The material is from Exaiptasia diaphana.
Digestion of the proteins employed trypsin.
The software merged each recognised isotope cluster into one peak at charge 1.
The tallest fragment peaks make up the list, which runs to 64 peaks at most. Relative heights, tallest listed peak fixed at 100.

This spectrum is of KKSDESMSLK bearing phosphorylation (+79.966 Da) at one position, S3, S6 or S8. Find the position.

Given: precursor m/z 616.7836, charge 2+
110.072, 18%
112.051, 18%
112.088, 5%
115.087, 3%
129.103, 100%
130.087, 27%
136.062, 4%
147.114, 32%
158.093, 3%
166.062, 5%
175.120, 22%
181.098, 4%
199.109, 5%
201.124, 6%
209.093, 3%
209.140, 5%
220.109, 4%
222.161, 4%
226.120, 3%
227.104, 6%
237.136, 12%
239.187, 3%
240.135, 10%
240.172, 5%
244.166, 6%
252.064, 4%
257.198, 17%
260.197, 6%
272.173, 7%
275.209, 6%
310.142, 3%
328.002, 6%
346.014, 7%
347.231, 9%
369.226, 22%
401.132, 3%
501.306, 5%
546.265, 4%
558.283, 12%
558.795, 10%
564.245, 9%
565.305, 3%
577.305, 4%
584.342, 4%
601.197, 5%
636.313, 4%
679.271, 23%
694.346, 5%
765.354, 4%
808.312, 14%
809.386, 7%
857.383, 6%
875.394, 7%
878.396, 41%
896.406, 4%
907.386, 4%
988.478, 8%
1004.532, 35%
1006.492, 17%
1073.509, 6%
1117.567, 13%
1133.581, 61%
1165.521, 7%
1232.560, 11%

The ions y5 at 565.305 and y6 at 694.346 fit S3 and not S6. Putting the modification on S3 matches y3 at 347.231, y5 at 565.305 and y6 at 694.346; putting it on S8 does not. The modification is located at S3, i.e. KKS(ph)DESMSLK.

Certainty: high, 99%
Explained peaks: 147.114 [y1], 260.197 [y2], 347.231 [y3], 565.305 [y5], 694.346 [y6], 257.198 [b2], 129.103 [y1-H2O], 130.087 [y1-NH3], 878.396 [y8-H3PO4], 1006.492 [y9-H3PO4], 239.187 [b2-H2O], 240.172 [b2-NH3], 875.394 [b8-H3PO4], 988.478 [b9-H3PO4], 1232.560 [precursor]